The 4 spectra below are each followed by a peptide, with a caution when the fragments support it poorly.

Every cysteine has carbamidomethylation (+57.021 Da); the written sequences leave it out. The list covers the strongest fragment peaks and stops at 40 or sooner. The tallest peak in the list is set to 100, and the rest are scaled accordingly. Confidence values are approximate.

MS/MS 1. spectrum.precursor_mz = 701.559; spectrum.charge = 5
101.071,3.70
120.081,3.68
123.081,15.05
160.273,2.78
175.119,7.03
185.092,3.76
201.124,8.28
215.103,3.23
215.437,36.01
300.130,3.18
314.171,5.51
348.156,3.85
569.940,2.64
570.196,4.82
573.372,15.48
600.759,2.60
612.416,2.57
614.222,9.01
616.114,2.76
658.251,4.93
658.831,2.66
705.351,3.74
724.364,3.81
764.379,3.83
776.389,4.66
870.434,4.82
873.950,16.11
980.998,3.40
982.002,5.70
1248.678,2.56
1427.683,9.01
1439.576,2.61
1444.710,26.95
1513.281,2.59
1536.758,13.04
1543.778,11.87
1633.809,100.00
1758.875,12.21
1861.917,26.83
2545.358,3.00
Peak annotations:
y1: 175.119
y5: 573.372
y13: 1536.758
y14: 1633.809
y15^2: 873.950
y16: 1861.917
y17^2: 980.998
b12^2: 658.831
b13: 1444.710
b14: 1543.778
b13-17: 1427.683
b16-18^2: 870.434
a1: 101.071
PS internal: 185.092
TV internal: 201.124
VD internal: 215.103
NGQ internal: 300.130
VVD internal: 314.171
PSY internal: 348.156
Best hit: QLVCHGHITVNGQVVDIPSYQCRPGDIVSVR [probable, 90%]
Mods: only the fixed ones | Monoisotopic mass: 3502.7562 Da | Bonds covered: 9 of 30 | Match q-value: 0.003 | Stretches of unproven order: Q1-G12, S19-D26, I27-V30

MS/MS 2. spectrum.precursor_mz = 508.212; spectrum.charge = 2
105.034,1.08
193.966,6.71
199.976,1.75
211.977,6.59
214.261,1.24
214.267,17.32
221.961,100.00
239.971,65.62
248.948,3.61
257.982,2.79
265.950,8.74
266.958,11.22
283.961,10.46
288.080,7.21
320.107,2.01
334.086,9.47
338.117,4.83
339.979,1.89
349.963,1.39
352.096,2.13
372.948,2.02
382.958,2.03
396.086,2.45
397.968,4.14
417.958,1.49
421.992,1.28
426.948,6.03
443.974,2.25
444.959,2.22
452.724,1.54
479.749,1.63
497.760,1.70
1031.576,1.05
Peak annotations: none
Best hit: unassigned

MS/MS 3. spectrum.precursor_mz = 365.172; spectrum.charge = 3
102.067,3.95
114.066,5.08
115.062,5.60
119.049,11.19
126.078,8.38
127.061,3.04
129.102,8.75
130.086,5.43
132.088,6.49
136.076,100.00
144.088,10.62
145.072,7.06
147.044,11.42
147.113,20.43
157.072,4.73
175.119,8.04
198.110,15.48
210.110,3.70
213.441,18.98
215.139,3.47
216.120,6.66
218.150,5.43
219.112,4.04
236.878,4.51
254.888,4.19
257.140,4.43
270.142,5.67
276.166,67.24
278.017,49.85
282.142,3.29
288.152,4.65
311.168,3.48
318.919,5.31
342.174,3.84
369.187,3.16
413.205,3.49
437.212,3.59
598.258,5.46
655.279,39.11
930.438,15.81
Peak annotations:
y1: 175.119
y2: 276.166
y7^2: 437.212
y8: 930.438
DRP internal: 369.187
imm. Y: 136.076
Best hit: YGNDRPDTR [favoured, 65%]

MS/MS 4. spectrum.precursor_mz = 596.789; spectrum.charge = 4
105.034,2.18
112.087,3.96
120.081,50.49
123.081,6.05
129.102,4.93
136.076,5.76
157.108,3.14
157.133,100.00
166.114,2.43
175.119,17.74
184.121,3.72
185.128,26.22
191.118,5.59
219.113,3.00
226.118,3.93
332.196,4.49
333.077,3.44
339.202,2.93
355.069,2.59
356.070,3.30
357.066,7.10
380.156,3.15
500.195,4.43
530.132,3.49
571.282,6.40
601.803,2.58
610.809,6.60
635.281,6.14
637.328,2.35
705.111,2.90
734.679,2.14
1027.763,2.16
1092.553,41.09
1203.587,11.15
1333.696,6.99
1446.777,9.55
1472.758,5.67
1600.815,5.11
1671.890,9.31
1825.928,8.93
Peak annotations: none
Best hit: unassigned

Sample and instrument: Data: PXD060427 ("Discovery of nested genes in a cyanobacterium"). Organism of origin: Synechocystis sp. PCC 6803. The study combined ribosome profiling and deep proteomics to identify nested genes in the cyanobacterium Synechocystis sp. PCC 6803. FLAG-tagged proteins, including nested-gene products and their host-gene products, with sfGFP-FLAG as control, were expressed from a rhamnose-inducible plasmid and subjected to anti-FLAG co-immunoprecipitation in triplicate. Cleavage enzyme: trypsin. The data come from Q Exactive HF. Peaks come from MaxQuant's processed lists, in which most multiply charged fragments are given as 1+.